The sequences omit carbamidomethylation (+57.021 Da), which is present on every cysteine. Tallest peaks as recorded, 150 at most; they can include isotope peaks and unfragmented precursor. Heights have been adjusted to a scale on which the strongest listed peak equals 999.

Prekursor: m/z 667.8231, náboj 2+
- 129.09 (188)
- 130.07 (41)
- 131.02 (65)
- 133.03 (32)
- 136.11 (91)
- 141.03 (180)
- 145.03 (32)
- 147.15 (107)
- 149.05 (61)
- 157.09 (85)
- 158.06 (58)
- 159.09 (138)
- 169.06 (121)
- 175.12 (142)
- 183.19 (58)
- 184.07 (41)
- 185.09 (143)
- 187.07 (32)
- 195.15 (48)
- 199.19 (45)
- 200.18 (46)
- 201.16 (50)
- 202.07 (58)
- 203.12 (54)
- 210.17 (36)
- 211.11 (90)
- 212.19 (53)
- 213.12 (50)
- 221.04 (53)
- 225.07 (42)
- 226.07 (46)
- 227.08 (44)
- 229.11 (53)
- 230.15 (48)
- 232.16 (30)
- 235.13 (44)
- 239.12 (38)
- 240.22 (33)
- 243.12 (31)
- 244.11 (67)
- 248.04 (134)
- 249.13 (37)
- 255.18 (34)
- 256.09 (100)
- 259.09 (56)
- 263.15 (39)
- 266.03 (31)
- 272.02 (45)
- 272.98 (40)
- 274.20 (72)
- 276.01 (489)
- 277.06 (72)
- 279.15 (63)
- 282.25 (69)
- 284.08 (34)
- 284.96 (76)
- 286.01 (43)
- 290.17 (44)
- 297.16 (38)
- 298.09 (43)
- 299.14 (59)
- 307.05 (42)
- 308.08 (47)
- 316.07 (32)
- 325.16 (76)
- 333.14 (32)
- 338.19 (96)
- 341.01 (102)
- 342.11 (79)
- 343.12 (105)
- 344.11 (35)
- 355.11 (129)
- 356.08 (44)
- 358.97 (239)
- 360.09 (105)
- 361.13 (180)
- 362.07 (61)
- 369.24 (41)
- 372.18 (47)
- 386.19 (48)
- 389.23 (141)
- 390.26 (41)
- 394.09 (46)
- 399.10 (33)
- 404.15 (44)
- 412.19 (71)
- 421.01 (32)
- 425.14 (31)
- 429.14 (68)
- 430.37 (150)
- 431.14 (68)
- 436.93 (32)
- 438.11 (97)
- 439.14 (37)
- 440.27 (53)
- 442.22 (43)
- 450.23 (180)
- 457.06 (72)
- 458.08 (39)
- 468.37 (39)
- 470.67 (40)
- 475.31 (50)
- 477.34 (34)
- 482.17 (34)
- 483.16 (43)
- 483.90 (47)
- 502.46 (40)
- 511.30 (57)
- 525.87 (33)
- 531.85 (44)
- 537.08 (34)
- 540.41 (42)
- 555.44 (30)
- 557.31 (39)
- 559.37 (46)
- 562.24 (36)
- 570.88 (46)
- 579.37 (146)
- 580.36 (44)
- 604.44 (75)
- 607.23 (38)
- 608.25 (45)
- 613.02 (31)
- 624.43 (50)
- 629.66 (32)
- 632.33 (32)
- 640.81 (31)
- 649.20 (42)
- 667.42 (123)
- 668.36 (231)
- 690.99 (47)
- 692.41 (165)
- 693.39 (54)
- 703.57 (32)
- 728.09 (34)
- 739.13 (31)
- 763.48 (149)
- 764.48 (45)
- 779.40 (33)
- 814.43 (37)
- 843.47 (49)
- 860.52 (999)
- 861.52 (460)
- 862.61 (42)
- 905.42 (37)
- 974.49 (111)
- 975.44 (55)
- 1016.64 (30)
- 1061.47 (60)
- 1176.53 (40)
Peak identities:
175.12  y(1)
450.23  y(4)
579.37  y(5)
692.41  y(6)
763.48  y(7)
860.52  y(8)
974.49  y(9)
1176.53  y(11)
159.09  b(2)
274.20  b(3)
361.13  b(4)
157.09  y(1)-H2O
562.24  y(5)-NH3
843.47  y(8)-NH3
141.03  b(2)-H2O
256.09  b(3)-H2O
343.12  b(4)-H2O
333.14  a(4)
362.07  b(4) 13C
580.36  y(5) 13C
693.39  y(6) 13C
764.48  y(7) 13C
861.52  y(8) 13C
975.44  y(9) 13C
Match: ASDSNPALEGAFR (0.99)
Modified residues: none
Mass error: +4.0 ppm
Intensity explained: 32%
Bond coverage: 9 of 12
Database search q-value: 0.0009
Source protein: Sialin (SLC17A5, A0A8D0ICU2)
Location: 2-14
Order not fixed by the main ion series: A1-S2, G10-F12

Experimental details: Biological source: Sus scrofa domesticus. Sample conditions: strain: Yorkshire; material: seminal plasma extracellular vesicles; extract: ultracentrifugation-isolated vesicles, urea lysis, FASP trypsin digest. The protein sample was treated with trypsin for digestion. Note that the data were acquired on Orbitrap Fusion with HCD fragmentation. The fragment scans are low resolution (about ±0.5 m/z).